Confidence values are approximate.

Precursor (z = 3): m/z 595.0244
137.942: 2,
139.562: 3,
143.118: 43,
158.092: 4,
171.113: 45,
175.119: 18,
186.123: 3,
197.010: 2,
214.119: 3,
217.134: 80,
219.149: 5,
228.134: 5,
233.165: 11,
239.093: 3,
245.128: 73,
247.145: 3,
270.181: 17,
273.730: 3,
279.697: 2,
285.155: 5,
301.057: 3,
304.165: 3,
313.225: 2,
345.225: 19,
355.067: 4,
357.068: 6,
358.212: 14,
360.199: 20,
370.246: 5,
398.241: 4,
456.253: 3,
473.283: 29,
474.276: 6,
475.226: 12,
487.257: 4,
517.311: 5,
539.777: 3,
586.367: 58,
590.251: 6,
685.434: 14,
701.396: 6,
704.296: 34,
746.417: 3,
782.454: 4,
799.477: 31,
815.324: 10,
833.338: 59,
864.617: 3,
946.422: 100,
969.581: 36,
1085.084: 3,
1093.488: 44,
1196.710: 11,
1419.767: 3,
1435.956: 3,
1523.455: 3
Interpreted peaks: 175.119 -> y1 +R, 345.225 -> y3 +GL, 473.283 -> y4 +Q, 586.367 -> y5 +L, 685.434 -> y6 +V, 799.477 -> y7 +N, 969.581 -> y9 +GL, 1196.710 -> y12 +GGI, 171.113 -> b2 +AV, 270.181 -> b3 +V, 701.396 -> b8, 158.092 -> y1-NH3, 782.454 -> y7-NH3, 143.118 -> a2, 228.134 -> int. GLG, 285.155 -> int. GLN, 304.165 -> int. VFG, 398.241 -> int. IGLN
Top hit: AVVFGLGGIGLNVLQGLR
Estimated probability: 0.65
Competing matches: AVVFGLGGIGLNVIQGLR (confidence 0.35)
The I/L forms fit the peaks equally well.
Neutral mass: 1782.051 Da

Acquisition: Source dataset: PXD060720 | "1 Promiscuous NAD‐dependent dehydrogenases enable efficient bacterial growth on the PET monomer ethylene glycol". The sample is from Paracoccus denitrificans SD1. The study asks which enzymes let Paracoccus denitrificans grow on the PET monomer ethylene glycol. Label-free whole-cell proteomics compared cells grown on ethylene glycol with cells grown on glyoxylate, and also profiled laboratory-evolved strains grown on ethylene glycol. Sample conditions: material: cells. The digest was prepared with trypsin. Note that the data were acquired on Orbitrap Exploris 480 with HCD fragmentation.